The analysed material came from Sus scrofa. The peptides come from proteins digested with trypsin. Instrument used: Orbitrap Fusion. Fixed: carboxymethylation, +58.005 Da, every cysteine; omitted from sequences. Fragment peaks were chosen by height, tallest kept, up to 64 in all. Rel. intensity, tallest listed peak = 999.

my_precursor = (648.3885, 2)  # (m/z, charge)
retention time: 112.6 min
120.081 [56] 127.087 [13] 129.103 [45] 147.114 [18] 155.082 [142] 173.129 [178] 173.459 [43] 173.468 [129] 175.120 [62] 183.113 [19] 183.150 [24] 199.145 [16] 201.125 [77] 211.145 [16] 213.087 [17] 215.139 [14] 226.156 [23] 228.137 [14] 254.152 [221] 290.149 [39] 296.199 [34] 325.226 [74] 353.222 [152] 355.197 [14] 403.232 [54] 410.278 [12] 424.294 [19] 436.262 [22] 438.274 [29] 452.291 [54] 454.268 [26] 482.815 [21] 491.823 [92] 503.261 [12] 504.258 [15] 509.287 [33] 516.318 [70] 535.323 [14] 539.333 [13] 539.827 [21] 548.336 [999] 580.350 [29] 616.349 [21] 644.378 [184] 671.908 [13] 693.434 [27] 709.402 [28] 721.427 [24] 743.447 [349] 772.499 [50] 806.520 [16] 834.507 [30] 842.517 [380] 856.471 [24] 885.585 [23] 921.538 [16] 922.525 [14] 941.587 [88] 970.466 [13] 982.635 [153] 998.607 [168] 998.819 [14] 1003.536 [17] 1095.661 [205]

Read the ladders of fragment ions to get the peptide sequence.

The precursor at m/z 648.3885 with charge 2+ has a neutral mass of 1294.762 Da.

Starting from water plus a proton (19.018), the y series reads from the C-terminus:
y1 175.120: +156.102 = R
y2 290.149: +115.029 = D
y3 403.232: +113.083 = L/I
y4 516.318: +113.086 = L/I
y5 644.378: +128.060 = Q
y6 743.447: +99.069 = V
y7 842.517: +99.070 = V
y8 941.587: +99.070 = V
y9 998.607: +57.020 = G
y10 1095.661: +97.054 = P
From the last y ion to the whole peptide (MH+): 200.11 = tentatively L/I + S, or T + V, order unknown

b series (read from the N-terminus; start 1.007, a proton):
b2 201.125: +200.118 = tentatively L/I + S, or T + V, order unknown
b4 355.197: +154.072 = tentatively G + P, order unknown
b5 454.268: +99.071 = V

So far the sequence reads {200.118}PGVVVQLLDR, with masses in place of the unread parts. L = Leu or Ile.

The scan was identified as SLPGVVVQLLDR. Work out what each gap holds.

SL accounts for the 200.118 gap (calc. 200.116).
Whole peptide: calculated 1294.761 Da, measured 1294.762.

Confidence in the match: confident
Identified fragments:
internal PG-CO 127.087
internal PG 155.082
a(2) 173.129
y(1) 175.120
b(2)-H2O 183.113
internal LP-CO 183.150
internal VV 199.145
b(2) 201.125
internal LP 211.145
internal VQ 228.137
internal PGV 254.152
y(2) 290.149
internal PGVV 353.222
b(4) 355.197
y(3) 403.232
b(5)-H2O 436.262
internal PGVVV 452.291
b(5) 454.268
y(4) 516.318
b(6)-H2O 535.323
y(10)-H2O 2+ 539.333
y(10) 2+ 548.336
internal PGVVVQ 580.350
y(5) 644.378
y(6) 743.447
y(7) 842.517
y(8) 941.587
y(9) 998.607
y(10) 1095.661